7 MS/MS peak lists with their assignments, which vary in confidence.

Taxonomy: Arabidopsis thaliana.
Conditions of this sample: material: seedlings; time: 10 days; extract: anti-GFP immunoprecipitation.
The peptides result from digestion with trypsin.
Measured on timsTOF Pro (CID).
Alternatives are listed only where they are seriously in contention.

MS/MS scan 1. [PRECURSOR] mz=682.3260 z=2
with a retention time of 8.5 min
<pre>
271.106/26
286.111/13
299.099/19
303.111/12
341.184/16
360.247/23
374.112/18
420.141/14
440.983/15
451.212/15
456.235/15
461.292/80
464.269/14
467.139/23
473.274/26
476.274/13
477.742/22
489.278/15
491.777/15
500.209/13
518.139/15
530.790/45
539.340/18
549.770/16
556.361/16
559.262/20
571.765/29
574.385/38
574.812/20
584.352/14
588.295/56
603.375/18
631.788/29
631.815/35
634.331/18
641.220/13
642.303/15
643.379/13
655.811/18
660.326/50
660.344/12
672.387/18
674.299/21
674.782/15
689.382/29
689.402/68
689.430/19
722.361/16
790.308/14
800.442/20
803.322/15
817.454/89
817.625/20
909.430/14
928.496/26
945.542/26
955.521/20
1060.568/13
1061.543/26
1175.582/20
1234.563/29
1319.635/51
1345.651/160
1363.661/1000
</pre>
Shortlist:
#1 TSDDQQDITRGK (90%)
Calculated mass: 1362.6375 Da
Precursor mass error: -0.1 ppm
Assignments:
b3-H2O 286.111
y3 360.247
y4 461.292
y8-H2O²⁺ 464.269
y8²⁺ 473.274
y9²⁺ 530.790
y5-H2O 556.361
b10-H2O²⁺ 571.765
y5 574.385
y10²⁺ 588.295
y11²⁺ 631.815
y6-NH3 672.387
y6 689.402
b7 790.308
y7-NH3 800.442
y7 817.454
y8-NH3 928.496
y8 945.542
y9 1060.568
y10 1175.582
precursor 1363.661

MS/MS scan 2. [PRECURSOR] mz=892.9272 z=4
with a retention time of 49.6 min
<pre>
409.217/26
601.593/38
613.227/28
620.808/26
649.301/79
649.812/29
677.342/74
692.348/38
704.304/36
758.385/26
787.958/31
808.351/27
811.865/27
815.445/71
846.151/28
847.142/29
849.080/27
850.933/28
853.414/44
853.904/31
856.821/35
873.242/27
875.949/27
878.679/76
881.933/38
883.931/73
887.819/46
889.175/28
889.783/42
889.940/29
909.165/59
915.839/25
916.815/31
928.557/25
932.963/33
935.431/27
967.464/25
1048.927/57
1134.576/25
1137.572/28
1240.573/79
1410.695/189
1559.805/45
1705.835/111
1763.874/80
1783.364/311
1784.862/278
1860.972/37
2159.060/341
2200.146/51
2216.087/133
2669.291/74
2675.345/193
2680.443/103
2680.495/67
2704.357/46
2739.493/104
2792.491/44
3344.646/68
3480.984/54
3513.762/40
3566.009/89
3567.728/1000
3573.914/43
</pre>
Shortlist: no reliable match

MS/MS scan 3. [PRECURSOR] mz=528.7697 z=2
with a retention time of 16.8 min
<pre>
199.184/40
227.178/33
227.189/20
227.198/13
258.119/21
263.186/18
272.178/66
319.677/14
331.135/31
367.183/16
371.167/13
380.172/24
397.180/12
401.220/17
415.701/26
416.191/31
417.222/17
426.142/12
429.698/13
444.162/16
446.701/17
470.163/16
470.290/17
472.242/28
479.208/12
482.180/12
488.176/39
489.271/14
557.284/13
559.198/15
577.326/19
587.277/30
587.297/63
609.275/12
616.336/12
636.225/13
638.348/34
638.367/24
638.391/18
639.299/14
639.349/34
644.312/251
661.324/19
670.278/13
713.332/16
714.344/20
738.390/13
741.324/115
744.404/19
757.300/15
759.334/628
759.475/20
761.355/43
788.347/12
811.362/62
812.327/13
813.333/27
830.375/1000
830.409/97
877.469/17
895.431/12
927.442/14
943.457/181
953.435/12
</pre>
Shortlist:
#1 ILAN(+0.98)GGEEPR (99%)
Calculated mass: 1055.5247 Da
Precursor mass error: +0.1 ppm
Assignments:
a2 199.184
b2 227.178
y2 272.178
y7-H2O²⁺ 371.167
y7²⁺ 380.172
y3 401.220
y5 587.277
b7-NH3 639.299
y6 644.312
y7-H2O 741.324
y7 759.334
y8 830.375
y9 943.457

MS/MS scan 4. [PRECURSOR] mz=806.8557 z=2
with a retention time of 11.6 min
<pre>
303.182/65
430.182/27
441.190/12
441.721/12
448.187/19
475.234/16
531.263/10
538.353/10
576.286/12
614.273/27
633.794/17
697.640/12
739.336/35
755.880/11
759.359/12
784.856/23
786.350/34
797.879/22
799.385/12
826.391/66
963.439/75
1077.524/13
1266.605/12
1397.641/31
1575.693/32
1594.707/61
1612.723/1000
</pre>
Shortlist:
#1 (+57.02)-GTMTTTHSYTGDQR (35%)
#2 other (65%)
Assignments:
y2 303.182
b4-H2O 430.182
b4 448.187
y4 475.234
y5 576.286
y11²⁺ 633.794
y6 739.336
y7 826.391
y8 963.439
y11 1266.605
y12 1397.641
precursor 1612.723

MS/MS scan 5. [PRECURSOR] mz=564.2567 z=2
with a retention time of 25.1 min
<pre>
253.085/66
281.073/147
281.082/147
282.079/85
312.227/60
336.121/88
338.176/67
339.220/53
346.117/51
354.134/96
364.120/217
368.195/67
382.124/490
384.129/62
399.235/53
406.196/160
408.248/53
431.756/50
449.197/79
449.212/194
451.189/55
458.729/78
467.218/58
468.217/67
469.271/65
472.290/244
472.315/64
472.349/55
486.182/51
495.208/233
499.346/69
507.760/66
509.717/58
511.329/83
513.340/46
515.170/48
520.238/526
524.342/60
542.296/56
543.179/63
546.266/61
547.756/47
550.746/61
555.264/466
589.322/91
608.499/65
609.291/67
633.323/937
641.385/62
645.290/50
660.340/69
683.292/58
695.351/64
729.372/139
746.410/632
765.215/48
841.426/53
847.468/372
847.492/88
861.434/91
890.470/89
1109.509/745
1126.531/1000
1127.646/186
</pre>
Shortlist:
#1 C(+39.99)HTILNC(+57.02)AR (75%)
#2 other (25%)
Assignments:
b2 281.073
b3 382.124
y3 406.196
a4 467.218
b4 495.208
y4 520.238
precursor-H2O²⁺ 555.264
y5 633.323
y6 746.410
y7 847.468

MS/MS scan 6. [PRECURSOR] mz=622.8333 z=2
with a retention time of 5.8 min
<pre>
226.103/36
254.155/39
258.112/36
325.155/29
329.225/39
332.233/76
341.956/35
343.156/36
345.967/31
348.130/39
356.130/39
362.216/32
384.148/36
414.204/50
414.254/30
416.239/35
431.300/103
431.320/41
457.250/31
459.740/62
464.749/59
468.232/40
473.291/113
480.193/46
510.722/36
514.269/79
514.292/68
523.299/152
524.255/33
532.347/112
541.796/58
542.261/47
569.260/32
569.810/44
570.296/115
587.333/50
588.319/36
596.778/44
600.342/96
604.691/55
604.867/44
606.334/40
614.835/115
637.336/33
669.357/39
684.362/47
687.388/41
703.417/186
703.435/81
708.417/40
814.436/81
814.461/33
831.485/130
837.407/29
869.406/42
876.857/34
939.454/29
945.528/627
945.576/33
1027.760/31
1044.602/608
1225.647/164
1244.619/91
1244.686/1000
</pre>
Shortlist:
#1 AEVNQGNTVK(+57.02)K (70%)
#2 other (30%)
Assignments:
y2 332.233
b4 414.204
y7²⁺ 416.239
y3 431.300
y8-NH3²⁺ 464.749
a5 514.269
y9-NH3²⁺ 514.292
b5-H2O 524.255
y4 532.347
b5 542.261
y6 703.417
y7-NH3 814.436
y7 831.485
y8 945.528
y9 1044.602

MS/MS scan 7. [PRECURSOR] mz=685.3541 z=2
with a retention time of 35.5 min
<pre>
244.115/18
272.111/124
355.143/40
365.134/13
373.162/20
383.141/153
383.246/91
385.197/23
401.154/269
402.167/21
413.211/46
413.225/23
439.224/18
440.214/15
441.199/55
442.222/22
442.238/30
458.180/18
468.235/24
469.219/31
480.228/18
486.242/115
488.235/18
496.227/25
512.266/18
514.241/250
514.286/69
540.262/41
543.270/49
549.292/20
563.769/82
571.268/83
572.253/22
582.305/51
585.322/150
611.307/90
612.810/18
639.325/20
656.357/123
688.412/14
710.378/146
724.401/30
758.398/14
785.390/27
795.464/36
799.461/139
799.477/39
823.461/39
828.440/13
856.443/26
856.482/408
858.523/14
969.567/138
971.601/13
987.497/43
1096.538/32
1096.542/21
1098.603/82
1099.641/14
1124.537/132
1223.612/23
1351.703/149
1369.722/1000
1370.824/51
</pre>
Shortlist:
#1 C(+39.99)KELGITAMHVK (75%)
#2 other (25%)
Assignments:
a2 244.115
b2 272.111
a3 373.162
b3-H2O 383.141
y3 383.246
b3 401.154
internal-TAMH 441.199
a4 486.242
b4-H2O 496.227
b4 514.241
y4 514.286
a5 543.270
b5 571.268
y5 585.322
b7 785.390
y7 799.461
a8 828.440
b8 856.443
y8 856.482
y9 969.567
a10 1096.542
y10 1098.603
b10 1124.537
b11 1223.612
precursor 1369.722